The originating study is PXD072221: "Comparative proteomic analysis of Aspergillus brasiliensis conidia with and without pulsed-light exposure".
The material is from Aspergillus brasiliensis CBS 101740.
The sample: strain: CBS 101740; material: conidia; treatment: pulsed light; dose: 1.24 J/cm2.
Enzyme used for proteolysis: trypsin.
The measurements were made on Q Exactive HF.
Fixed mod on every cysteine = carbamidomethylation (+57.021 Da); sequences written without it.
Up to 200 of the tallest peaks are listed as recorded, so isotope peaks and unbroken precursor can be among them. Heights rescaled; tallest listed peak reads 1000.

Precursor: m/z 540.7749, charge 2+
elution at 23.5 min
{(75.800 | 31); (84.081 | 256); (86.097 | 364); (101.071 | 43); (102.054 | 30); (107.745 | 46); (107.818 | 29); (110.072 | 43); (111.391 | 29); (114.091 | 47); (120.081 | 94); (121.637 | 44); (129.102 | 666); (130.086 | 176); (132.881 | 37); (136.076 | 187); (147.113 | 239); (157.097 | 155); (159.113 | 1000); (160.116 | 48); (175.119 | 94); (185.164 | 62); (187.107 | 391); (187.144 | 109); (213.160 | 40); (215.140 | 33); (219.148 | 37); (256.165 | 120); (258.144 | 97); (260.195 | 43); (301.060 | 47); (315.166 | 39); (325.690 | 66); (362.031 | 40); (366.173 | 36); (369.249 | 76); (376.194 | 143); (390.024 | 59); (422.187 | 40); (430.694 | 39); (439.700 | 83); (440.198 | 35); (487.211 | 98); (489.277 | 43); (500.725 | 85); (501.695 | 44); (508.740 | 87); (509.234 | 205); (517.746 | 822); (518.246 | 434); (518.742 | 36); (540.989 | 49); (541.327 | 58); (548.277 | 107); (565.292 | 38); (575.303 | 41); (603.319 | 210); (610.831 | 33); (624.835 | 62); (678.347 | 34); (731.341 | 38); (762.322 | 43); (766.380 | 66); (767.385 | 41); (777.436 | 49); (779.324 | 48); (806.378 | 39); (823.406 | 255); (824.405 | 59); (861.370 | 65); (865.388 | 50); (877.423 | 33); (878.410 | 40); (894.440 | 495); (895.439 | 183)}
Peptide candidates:
* SVAGYNINSR - high, 99%
Mods: none
Calculated mass: 1079.5360 Da
Precursor mass error: -0.7 ppm
Explained intensity: 40%
From protein: Uncharacterized protein (ASPBRDRAFT_197465, A0A1L9UGI8)
Position in protein: 57-66
Residues the ladder does not order: S1-V2, N8-S9
Interpreted peaks:
86.097  imm. L/I
136.076  imm. Y
159.113  a2
160.116  a2 isotope
175.119  y1
187.107  b2
258.144  b3
315.166  b4
376.194  y3
489.277  y4
603.319  y5
766.380  y6
767.385  y6 isotope
806.378  y7-17
823.406  y7
824.405  y7 isotope
894.440  y8
895.439  y8 isotope